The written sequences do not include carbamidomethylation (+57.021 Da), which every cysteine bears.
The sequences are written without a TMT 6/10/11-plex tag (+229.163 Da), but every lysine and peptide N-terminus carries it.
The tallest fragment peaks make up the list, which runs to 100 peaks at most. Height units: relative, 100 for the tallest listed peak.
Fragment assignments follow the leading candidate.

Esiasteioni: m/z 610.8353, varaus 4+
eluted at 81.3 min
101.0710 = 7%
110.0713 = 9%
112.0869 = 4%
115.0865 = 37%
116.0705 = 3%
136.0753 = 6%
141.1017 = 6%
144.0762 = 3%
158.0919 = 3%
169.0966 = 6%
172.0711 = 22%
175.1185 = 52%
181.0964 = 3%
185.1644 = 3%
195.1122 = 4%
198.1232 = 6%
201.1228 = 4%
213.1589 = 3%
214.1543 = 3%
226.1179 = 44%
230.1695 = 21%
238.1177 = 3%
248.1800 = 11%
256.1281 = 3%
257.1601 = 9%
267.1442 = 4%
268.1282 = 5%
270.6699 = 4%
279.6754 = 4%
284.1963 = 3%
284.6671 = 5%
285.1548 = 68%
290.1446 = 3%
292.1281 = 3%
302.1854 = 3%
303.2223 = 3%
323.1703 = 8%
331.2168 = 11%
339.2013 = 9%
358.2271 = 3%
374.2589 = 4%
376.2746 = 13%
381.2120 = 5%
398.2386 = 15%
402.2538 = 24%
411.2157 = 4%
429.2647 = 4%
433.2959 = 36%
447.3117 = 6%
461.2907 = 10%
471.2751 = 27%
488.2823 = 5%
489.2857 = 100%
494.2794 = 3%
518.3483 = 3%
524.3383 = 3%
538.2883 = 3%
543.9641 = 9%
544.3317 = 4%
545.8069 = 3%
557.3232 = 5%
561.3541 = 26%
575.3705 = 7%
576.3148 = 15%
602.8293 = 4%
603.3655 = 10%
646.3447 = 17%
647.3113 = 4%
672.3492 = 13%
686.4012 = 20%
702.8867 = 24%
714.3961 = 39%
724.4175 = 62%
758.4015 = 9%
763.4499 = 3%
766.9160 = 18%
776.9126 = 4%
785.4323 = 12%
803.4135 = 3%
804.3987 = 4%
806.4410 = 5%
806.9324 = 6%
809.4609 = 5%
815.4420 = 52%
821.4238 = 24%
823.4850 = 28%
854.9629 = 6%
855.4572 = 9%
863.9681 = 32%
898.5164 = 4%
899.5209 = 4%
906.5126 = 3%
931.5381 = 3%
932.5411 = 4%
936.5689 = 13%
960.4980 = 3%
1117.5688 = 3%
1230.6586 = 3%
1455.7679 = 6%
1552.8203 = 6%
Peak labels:
- y1, 175.1185
- y2, 290.1446
- y7, 821.4238
- y7²⁺, 411.2157
- y9²⁺, 545.8069
- y10²⁺, 602.8293
- y11²⁺, 646.3447
- y12²⁺, 702.8867
- y13²⁺, 766.9160
- y14²⁺, 815.4420
- y14³⁺, 543.9641
- y15²⁺, 863.9681
- y15³⁺, 576.3148
- b1, 331.2168
- b2, 402.2538
- b3, 489.2857
- b5, 714.3961
- y1-NH3, 158.0919
- y7-H2O, 803.4135
- y7-NH3, 804.3987
- y8-NH3, 960.4980
- y13-NH3²⁺, 758.4015
- y14-H2O²⁺, 806.4410
- y14-NH3²⁺, 806.9324
- y15-H2O²⁺, 854.9629
- y15-NH3²⁺, 855.4572
- b3-H2O, 471.2751
- a1, 303.2223
- a2, 374.2589
- a3, 461.2907
- a5, 686.4012
- internal PP, 195.1122
- internal PQ-CO, 198.1232
- internal LS, 201.1228
- internal PQ, 226.1179
- internal ASP-H2O, 238.1177
- internal ASP, 256.1281
- internal PQP, 323.1703
- internal PQL, 339.2013
- internal PPSHID, 647.3113
- imm. Q, 101.0710
- imm. H, 110.0713
- imm. R-NH3, 112.0869
- tag ion, 230.1695
Proposed peptide: TASPQPPQLSNLRPPSHIDR
Chance of being right: 0.99
Formula: C103[13C]4H175N32[15N]O32; Monoisotopic mass: 2439.3185 Da; Matched intensity: 55%; Cleavages seen: 13 of 19; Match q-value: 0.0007; Protein's organism: Mus musculus; Measured neutral mass: 2439.312 Da; Order taken from the database: P4-Q5, L12-R13, P14-I18

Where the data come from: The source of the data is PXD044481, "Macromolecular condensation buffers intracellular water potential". The sample was obtained from Mus musculus. Primary mouse lung fibroblasts were adapted for two weeks to different temperatures and medium osmolarities to study proteome and phosphoproteome adaptation to changes in water potential. Ten samples (five conditions in duplicate) were TMT-labelled, pooled and fractionated. Recorded for this sample: material: primary lung fibroblasts; tmt channels: control, hypoosmotic, hyperosmotic, low temperature, high temperature (duplicates) mixed in one run. Digestion protease: trypsin. MS2 spectra: HCD, acquired on Q Exactive.